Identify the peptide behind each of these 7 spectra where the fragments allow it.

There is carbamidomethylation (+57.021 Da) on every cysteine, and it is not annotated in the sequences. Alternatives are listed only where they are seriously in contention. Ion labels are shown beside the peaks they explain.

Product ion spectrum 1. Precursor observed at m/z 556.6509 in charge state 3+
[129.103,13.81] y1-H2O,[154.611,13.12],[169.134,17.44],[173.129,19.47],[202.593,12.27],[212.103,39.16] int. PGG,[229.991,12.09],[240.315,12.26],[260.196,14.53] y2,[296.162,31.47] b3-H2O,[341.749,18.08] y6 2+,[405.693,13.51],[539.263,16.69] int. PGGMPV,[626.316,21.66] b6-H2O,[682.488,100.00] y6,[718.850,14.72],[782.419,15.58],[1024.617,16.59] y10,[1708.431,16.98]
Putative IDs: {"[+42.0106]-ASIQTTPGGMPVLILK": 0.60}

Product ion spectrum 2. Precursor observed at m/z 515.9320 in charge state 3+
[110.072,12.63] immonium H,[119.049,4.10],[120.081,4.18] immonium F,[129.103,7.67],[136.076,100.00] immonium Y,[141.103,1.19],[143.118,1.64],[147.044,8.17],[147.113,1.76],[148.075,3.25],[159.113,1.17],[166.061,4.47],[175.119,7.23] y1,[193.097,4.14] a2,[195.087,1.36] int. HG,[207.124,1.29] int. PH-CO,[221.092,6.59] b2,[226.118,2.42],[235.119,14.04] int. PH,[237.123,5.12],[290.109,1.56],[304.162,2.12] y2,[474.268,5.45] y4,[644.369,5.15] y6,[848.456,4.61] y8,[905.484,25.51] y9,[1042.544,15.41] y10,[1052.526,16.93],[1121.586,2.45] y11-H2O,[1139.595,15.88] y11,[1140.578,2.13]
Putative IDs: {"YGSVPHGGFGLGIER": 0.99}
Bond coverage: 9 of 14
Residues whose order the peaks leave open: Y1-G2, S3-V4, G8-F9, G10-L11, G12-I13

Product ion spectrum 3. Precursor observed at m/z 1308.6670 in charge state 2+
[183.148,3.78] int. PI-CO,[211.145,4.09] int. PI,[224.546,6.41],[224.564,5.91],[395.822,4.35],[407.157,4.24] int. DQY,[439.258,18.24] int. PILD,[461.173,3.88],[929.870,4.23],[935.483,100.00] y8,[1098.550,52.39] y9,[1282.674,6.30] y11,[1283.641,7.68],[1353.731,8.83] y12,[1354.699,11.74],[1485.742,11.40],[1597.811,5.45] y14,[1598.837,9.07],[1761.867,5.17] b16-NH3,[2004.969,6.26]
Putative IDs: {"TSTPILDQYIMAALYPTYENALK": 0.60}

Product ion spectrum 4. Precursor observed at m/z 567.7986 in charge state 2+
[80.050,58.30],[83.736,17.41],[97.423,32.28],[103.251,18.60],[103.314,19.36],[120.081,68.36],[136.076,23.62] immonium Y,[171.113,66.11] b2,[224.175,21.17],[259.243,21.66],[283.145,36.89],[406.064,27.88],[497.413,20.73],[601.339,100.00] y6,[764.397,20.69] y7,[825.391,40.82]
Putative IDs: {"VAEAYGAQGIR": 0.90}
Bond coverage: 3 of 10
Residues whose order the peaks leave open: V1-A2, E3-A4, G6-R11

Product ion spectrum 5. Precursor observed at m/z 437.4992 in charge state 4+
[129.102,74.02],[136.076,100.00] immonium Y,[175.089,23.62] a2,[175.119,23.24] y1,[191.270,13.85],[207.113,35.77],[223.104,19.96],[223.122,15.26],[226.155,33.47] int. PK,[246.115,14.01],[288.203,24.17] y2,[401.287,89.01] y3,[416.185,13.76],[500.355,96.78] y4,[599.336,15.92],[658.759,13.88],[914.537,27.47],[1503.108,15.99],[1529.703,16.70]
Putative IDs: {"MAYNPKKPMSVVLLR": 0.90}
Bond coverage: 4 of 14
Residues whose order the peaks leave open: M1-V11

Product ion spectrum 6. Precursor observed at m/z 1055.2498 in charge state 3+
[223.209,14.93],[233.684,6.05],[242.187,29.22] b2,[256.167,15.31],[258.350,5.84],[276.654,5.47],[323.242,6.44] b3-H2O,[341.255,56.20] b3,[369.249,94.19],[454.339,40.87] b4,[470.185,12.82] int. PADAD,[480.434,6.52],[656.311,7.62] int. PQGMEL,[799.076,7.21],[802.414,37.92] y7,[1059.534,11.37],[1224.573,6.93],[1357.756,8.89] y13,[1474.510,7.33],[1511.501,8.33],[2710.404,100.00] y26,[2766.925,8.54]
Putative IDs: {"IKVLPADADINIDSIVEGLKGSIPQGMELK": 0.60}

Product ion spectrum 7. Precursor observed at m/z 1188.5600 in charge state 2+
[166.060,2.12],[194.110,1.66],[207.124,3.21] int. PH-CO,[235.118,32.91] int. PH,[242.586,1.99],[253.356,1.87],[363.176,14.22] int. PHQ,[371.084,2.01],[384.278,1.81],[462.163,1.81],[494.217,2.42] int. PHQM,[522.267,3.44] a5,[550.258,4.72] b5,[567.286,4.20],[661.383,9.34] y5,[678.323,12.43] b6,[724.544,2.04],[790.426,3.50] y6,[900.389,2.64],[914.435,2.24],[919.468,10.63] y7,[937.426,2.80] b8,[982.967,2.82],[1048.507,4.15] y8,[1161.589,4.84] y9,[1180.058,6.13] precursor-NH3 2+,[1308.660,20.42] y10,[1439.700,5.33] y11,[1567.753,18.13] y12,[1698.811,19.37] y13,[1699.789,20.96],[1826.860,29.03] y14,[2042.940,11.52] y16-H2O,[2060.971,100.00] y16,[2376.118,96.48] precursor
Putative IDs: {"ISDPHQMQMFLEEENRMLK": 0.99}
Bond coverage: 11 of 18
Residues whose order the peaks leave open: I1-D3, P4-H5, N15-K19

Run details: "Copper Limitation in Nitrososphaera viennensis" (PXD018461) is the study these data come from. Sample organism: Nitrososphaera viennensis EN76. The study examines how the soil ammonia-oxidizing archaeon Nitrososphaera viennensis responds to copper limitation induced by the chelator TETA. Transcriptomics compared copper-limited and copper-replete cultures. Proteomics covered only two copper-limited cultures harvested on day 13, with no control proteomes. The protein sample was treated with trypsin for digestion. The spectra were recorded on Q Exactive Plus. Fragment m/z values are singly charged equivalents where a charge could be assigned, and as recorded otherwise.